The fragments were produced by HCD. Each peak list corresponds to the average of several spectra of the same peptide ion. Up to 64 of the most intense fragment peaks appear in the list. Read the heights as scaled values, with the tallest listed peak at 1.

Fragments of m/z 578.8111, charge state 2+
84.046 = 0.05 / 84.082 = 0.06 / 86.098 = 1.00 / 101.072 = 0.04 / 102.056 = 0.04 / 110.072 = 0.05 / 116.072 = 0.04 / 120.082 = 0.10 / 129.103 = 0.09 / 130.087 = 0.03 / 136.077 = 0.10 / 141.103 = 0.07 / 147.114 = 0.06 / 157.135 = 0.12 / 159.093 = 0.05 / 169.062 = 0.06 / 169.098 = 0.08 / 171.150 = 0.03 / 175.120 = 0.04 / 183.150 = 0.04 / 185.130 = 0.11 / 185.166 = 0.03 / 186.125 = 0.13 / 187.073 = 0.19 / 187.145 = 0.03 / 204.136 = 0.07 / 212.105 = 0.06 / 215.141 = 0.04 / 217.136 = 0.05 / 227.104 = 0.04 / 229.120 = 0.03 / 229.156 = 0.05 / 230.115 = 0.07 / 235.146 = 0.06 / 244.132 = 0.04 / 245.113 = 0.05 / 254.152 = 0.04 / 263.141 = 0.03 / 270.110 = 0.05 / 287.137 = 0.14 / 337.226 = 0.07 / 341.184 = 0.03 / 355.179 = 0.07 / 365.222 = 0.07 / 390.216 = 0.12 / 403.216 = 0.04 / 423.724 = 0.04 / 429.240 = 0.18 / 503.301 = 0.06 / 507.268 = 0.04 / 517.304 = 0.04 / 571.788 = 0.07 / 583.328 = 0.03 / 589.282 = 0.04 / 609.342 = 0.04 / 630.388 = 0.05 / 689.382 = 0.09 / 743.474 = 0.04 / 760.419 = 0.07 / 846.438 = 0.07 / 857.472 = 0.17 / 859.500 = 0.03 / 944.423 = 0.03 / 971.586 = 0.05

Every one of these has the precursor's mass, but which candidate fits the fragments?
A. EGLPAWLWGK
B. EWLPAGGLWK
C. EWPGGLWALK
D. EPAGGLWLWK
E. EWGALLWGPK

It is A, EGLPAWLWGK.

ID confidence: 0.99
Annotation:
- immonium E-H2O, 84.05
- immonium K-NH3, 84.08
- immonium L/I, 86.10
- a1, 102.06
- y1-H2O, 129.10
- y1-NH3, 130.09
- int PA-CO, 141.10
- y1, 147.11
- immonium W, 159.09
- b2-H2O, 169.06
- int PA, 169.10
- y2-H2O, 186.13
- b2, 187.07
- y2, 204.14
- int PAW, 355.18
- y3, 390.22
- y7++, 429.24
- y4, 503.30
- y5, 689.38
- y6, 760.42
- y7, 857.47